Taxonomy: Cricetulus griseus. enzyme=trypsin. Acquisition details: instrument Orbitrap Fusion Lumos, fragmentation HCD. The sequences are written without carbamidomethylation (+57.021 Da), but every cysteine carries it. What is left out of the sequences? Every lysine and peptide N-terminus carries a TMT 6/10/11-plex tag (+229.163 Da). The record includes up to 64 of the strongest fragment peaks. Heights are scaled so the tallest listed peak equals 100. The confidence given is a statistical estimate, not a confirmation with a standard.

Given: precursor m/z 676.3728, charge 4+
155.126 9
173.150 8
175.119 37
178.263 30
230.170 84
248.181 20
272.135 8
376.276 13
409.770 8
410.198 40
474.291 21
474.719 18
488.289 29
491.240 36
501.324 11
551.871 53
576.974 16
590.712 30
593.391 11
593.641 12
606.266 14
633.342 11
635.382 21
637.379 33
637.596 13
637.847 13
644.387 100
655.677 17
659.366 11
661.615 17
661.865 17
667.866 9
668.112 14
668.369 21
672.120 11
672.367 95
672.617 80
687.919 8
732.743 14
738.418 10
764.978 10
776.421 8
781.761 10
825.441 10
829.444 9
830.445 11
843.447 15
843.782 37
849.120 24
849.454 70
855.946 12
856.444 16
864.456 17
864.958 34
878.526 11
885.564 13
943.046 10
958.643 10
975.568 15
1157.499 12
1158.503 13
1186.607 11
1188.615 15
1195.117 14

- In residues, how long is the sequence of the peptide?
  It has 17 residues.

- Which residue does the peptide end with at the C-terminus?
  That is arginine (R).

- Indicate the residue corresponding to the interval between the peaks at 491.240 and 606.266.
  They sit 115.026 apart, and that matches aspartate (D) (residue mass 115.027).

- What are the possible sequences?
  - MKQEPVKPEEGRDMANR, almost certain

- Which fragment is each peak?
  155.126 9 none
173.150 8 none
175.119 37 y_1+
178.263 30 none
230.170 84 tag ion
248.181 20 none
272.135 8 y_2-NH3+
376.276 13 none
409.770 8 none
410.198 40 y_7++
474.291 21 none
474.719 18 y_8++
488.289 29 b_4++
491.240 36 y_4+
501.324 11 none
551.871 53 none
576.974 16 none
590.712 30 none
593.391 11 none
593.641 12 none
606.266 14 y_5+
633.342 11 none
635.382 21 none
637.379 33 none
637.596 13 none
637.847 13 none
644.387 100 none
655.677 17 none
659.366 11 none
661.615 17 none
661.865 17 none
667.866 9 none
668.112 14 none
668.369 21 none
672.120 11 prec-NH3++++
672.367 95 none
672.617 80 none
687.919 8 none
732.743 14 none
738.418 10 none
764.978 10 b_7++
776.421 8 none
781.761 10 b_14+++
825.441 10 none
829.444 9 none
830.445 11 none
843.447 15 none
843.782 37 none
849.120 24 none
849.454 70 none
855.946 12 y_13-NH3++
856.444 16 y_13-NH3++ iso1
864.456 17 y_13++
864.958 34 y_13++ iso1
878.526 11 none
885.564 13 none
943.046 10 none
958.643 10 none
975.568 15 b_4+
1157.499 12 y_10-NH3+
1158.503 13 y_10-NH3+ iso1
1186.607 11 none
1188.615 15 none
1195.117 14 none

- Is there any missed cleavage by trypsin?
  Missed sites: 2, after K2 and R12.

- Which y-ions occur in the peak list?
  y1, y4, y5, y7, y8 and y13.

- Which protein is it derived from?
  Transforming protein RhoA-like protein (H671_4g12612, A0A061I739), residues 159 to 175 (not unique: other genes encoding it, 1).

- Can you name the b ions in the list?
  b4, b7 and b14.